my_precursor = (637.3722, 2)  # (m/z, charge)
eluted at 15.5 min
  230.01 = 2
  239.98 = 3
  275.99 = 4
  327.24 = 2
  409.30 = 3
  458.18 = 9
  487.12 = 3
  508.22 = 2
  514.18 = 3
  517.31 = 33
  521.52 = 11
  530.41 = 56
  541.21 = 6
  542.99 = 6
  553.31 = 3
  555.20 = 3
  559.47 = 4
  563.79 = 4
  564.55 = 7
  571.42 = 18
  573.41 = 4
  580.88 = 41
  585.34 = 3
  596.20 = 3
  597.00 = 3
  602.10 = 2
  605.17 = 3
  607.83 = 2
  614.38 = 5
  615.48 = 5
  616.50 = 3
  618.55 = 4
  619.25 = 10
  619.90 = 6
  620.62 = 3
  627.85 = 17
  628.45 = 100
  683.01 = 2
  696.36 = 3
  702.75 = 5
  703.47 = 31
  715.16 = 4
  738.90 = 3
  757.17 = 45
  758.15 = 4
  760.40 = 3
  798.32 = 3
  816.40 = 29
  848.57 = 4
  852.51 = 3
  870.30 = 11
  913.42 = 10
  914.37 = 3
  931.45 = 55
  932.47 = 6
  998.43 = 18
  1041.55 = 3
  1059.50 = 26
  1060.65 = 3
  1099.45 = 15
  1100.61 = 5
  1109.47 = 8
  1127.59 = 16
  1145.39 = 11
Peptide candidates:
  ITKDLADLKEK, probability 99%
Modifications: none | Chemical formula: C56H100N14O19 | Error: +0.7 ppm | Share of listed intensity explained: 75% | Cleavages seen: 9 of 10 | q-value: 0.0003
Identified fragments: 275.99: y2, 517.31: y4, 703.47: y6, 816.40: y7, 931.45: y8, 1059.50: y9, 530.41: y9^2, 580.88: y10^2, 458.18: b4, 571.42: b5, 757.17: b7, 870.30: b8, 998.43: b9, 1127.59: b10, 798.32: y7-18, 913.42: y8-18, 1041.55: y9-18, 521.52: y9-18^2, 553.31: b5-18, 852.51: b8-18, 1109.47: b10-18, 628.45: precursor-18^2, 758.15: b7+i, 932.47: y8+i, 1060.65: y9+i

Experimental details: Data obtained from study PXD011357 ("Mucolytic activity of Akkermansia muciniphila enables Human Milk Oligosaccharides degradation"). The sample was prepared from Akkermansia muciniphila ATCC BAA-835. Sample conditions: strain: Muc T (ATCC BAA-835); material: cells; genotype: wild type; medium: basal medium with 0.5% purified mucin; time: 15 h. Protein digestion was performed with trypsin. The measurements used LTQ Orbitrap as the mass spectrometer and CID for fragmentation. Fragment masses are of low resolution, good to about 0.5 m/z.